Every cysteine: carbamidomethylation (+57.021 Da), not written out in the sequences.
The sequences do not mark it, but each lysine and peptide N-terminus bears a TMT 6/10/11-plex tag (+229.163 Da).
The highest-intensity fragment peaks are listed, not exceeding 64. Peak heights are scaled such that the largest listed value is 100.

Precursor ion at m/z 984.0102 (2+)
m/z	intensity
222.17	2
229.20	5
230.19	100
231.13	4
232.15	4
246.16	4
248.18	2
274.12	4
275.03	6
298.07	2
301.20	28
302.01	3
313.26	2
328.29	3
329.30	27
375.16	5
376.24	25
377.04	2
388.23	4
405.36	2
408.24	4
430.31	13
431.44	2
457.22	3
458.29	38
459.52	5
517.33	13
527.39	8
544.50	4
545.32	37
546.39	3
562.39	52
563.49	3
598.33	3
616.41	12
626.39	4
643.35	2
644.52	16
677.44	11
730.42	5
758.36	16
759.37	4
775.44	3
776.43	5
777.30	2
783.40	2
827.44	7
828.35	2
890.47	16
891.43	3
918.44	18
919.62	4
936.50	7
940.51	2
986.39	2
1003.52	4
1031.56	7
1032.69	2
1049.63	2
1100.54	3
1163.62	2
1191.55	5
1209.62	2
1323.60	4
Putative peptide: VESVNCICVDWK
Est. probability: 0.99
Modifications: only the fixed ones | Elemental formula: C80[13C]8H141N19[15N]2O25S2 | Calculated mass: 1966.0058 Da | Mass error: +0.0 ppm | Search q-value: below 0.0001 | Neutral mass: 1966.006 Da | Stretches of unproven order: none
Labelled peaks:
222.17	2	unassigned
229.20	5	unassigned
230.19	100	unassigned
231.13	4	unassigned
232.15	4	unassigned
246.16	4	unassigned
248.18	2	unassigned
274.12	4	unassigned
275.03	6	unassigned
298.07	2	unassigned
301.20	28	a1+
302.01	3	unassigned
313.26	2	unassigned
328.29	3	unassigned
329.30	27	b1+
375.16	5	unassigned
376.24	25	y1+
377.04	2	y1+ isotope
388.23	4	unassigned
405.36	2	unassigned
408.24	4	unassigned
430.31	13	a2+
431.44	2	unassigned
457.22	3	unassigned
458.29	38	b2+
459.52	5	unassigned
517.33	13	a3+
527.39	8	b3-H2O+
544.50	4	unassigned
545.32	37	b3+
546.39	3	b3+ isotope
562.39	52	y2+
563.49	3	y2+ isotope
598.33	3	unassigned
616.41	12	a4+
626.39	4	b4-H2O+
643.35	2	unassigned
644.52	16	b4+
677.44	11	y3+
730.42	5	a5+
758.36	16	b5+
759.37	4	unassigned
775.44	3	unassigned
776.43	5	y4+
777.30	2	y4+ isotope
783.40	2	unassigned
827.44	7	unassigned
828.35	2	unassigned
890.47	16	a6+
891.43	3	unassigned
918.44	18	b6+
919.62	4	b6+ isotope
936.50	7	y5+
940.51	2	unassigned
986.39	2	unassigned
1003.52	4	a7+
1031.56	7	unassigned
1032.69	2	unassigned
1049.63	2	y6+
1100.54	3	unassigned
1163.62	2	a8+
1191.55	5	unassigned
1209.62	2	y7+
1323.60	4	y8+

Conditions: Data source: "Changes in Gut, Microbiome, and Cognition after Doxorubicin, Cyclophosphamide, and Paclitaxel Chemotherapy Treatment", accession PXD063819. Sample: Mus musculus. Enzymatic digestion was performed using trypsin. The measurements were made on Orbitrap Eclipse. Fragment m/z values are accurate only to about 0.5.